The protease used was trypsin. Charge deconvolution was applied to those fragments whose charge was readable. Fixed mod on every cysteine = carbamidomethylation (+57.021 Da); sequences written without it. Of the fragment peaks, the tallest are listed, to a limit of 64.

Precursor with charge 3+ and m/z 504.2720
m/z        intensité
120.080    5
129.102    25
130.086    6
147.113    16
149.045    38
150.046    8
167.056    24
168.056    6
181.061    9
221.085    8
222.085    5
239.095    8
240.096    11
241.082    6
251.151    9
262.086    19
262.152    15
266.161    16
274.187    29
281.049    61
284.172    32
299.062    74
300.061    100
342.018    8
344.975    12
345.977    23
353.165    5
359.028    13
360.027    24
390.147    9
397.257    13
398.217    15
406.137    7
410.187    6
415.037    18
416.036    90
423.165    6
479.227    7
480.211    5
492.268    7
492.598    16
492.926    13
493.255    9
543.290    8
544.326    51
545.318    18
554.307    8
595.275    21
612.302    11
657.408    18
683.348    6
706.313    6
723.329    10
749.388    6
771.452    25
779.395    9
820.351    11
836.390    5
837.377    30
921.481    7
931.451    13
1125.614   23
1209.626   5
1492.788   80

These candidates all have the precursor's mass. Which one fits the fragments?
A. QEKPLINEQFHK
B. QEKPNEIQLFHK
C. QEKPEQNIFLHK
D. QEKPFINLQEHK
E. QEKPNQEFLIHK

C = QEKPEQNIFLHK. Matching the b and y ions to the spectrum gives 3 for A, 4 for B, 8 for C, 3 for D and 5 for E.

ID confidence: 99%
What each peak is: y4 544.326; y2 284.172; b7-NH3 837.377; y6 771.452; y1-H2O 129.102; y9 1125.614; b5-NH3 595.275; y5 657.408; y1 147.113; y2-H2O 266.161; FLH internal 398.217; y3 397.257; b5 612.302; b2-H2O 240.096; b6-NH3 723.329; y9-H2O++ 554.307; y1-NH3 130.086; b2-NH3 241.082; b10-H2O 1209.626; Imm-F 120.080; b7-H2O 836.390